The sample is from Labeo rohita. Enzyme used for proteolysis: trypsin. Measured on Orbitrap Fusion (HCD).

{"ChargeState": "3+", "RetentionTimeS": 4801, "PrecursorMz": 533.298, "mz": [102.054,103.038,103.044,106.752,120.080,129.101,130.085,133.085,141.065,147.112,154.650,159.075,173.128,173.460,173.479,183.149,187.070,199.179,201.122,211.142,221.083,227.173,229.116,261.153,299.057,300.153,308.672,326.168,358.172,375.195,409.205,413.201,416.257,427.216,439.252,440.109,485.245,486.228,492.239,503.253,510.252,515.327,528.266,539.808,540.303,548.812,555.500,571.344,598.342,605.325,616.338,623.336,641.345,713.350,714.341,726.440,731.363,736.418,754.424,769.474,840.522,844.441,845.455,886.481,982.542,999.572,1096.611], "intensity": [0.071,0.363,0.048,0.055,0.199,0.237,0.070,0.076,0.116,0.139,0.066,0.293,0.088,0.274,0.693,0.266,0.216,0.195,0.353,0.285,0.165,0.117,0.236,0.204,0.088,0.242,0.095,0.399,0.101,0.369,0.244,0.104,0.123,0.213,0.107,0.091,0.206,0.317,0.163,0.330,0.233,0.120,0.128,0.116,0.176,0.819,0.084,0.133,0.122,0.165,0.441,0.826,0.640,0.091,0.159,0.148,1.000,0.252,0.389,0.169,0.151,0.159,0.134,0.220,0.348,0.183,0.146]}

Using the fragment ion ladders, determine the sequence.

The precursor has m/z 533.298 and charge 3+, which gives a neutral mass of 1596.872 Da.

y ladder as read from the C-terminus, with water plus a proton (19.018) as the base:
y1 147.112: +128.094 = K
y2 261.153: +114.041 = N
y3 375.195: +114.042 = N
y4 503.253: +128.058 = Q
y5 616.338: +113.085 = L/I
y6 731.363: +115.025 = D
y7 844.441: +113.078 = L/I
Last y ion to MH+: 753.44 = a gap of unknown composition

b-ion series, N-terminus onward, starting at 1.007 (a proton):
b2 211.142: +210.135 = a mass that would fit L/I + P
b4 439.252: +228.110 = a mass that would fit D + L/I, or E + V, or M + P
b5 540.303: +101.051 = T
b6 641.345: +101.042 = T
b7 754.424: +113.079 = L/I
b9 982.542: +228.118 = a mass that would fit D + L/I, or E + V

The steps fix [210.135][228.110]TTLLDLQNNK, where a mass stands for residues that they leave open. Mass does not tell L from I, so L stands for either.

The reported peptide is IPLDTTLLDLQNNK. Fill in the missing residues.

The gap of 210.135 is IP, calculated 210.137.
The gap of 228.110 is LD, calculated 228.111.
The whole peptide comes to 1596.872 Da, against 1596.872 measured.

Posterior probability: 0.98
Peak assignments:
731.363  y6
623.336  b6-H2O
641.345  b6
616.338  y5
326.168  internal PLD
754.424  b7
375.195  y3
201.122  internal LD-CO
982.542  b9
503.253  y4
486.228  y4-NH3
211.142  b2
183.149  a2
736.418  b7-H2O
129.101  y1-H2O
229.116  internal LD
427.216  internal PLDT
485.245  y4-H2O
261.153  y2
199.179  internal LL-CO
540.303  b5
844.441  y7
714.341  y6-NH3
147.112  y1
528.266  internal PLDTT
227.173  internal LL
439.252  b4
358.172  y3-NH3
308.672  y5^2
713.350  y6-H2O
130.085  y1-NH3